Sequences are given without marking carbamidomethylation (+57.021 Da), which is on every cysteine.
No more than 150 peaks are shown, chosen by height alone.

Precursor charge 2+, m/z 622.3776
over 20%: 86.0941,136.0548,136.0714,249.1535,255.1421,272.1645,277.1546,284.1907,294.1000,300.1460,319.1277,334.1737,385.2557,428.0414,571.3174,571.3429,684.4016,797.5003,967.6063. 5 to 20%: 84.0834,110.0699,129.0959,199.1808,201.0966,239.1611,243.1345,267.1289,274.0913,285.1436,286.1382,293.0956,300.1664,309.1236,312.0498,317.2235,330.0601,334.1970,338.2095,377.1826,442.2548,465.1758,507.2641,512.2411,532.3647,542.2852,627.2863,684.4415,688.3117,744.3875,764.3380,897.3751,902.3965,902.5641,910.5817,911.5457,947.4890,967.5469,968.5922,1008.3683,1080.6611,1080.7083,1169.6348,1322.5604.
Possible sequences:
1) YLGLLLGELPR, 0.99
Mods: none; Precursor mass error: +5.7 ppm; Share of listed intensity explained: 34%; Precursor neutral mass: 1242.741 Da; Residues whose order the peaks leave open: G7-E8, L9-R11
Peak assignments:
  86.0941 L/I immonium
  255.1421 y2-NH3
  277.1546 b2
  334.1737 b3
  334.1970 y6-NH3^2
  385.2557 y3
  571.3174 y5
  684.4016 y6
  797.5003 y7
  910.5817 y8
  967.6063 y9
  1080.6611 y10

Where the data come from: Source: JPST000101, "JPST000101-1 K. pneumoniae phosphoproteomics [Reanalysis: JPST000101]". Organism(s): Klebsiella pneumoniae. The sample: extract: phosphopeptide enrichment. The proteins had been digested by trypsin. Instrument of acquisition: TripleTOF 5600.